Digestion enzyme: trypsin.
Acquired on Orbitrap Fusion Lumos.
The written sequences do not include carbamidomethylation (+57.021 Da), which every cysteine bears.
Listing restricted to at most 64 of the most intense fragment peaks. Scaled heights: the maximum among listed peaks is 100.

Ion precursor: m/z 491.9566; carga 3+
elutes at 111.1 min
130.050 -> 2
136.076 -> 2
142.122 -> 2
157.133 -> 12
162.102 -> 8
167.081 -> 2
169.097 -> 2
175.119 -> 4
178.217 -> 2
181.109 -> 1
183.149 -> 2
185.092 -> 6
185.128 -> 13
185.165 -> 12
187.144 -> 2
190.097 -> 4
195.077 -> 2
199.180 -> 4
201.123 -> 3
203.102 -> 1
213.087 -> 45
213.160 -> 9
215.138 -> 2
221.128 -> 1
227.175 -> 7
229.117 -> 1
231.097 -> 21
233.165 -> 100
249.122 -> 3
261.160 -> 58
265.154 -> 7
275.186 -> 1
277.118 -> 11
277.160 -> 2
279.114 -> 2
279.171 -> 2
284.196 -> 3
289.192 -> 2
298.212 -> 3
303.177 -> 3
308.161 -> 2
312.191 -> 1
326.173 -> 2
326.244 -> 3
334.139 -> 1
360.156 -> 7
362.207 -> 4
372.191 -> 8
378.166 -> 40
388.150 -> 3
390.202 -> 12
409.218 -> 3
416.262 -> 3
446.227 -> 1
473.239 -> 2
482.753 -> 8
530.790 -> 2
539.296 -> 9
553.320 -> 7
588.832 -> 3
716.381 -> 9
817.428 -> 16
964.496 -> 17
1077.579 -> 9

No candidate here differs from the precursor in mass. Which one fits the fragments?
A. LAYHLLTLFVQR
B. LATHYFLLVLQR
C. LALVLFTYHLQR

C

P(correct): 99%
Annotated peaks:
136.076  immonium Y
157.133  a2
175.119  y1
185.128  b2
277.160  y4++
284.196  internal-ALV
298.212  b3
303.177  y2
326.244  internal-LVL
362.207  internal-LFT
409.218  y6++
416.262  y3
482.753  y7++
539.296  y8++
553.320  y4
588.832  y9++
716.381  y5
817.428  y6
964.496  y7
1077.579  y8